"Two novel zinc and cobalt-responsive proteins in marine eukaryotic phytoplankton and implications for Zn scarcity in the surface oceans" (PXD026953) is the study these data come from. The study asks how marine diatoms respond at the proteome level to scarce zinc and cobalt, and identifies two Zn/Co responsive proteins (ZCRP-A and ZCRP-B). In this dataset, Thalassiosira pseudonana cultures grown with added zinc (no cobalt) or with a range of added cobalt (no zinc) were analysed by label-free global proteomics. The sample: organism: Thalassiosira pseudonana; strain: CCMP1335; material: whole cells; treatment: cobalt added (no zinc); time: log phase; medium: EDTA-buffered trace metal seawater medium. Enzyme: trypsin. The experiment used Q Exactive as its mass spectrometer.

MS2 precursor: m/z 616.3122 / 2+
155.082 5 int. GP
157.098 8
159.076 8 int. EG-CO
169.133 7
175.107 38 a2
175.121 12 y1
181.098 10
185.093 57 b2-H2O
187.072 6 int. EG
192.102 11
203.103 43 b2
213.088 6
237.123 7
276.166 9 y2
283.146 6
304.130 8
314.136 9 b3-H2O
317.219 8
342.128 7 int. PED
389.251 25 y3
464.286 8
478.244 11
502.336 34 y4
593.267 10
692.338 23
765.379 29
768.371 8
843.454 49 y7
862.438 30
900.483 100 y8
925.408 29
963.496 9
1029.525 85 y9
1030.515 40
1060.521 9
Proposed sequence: TTEGPEDILTR (0.99)
PTMs: none | Chemical formula: C51H86N14O21 | Monoisotopic mass: 1230.6092 Da | Matched intensity: 64% | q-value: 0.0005 | Protein match: SCP domain-containing protein (THAPSDRAFT_20786, B8BQN4) | Measured neutral mass: 1230.610 Da | Order not fixed by the main ion series: P5-D7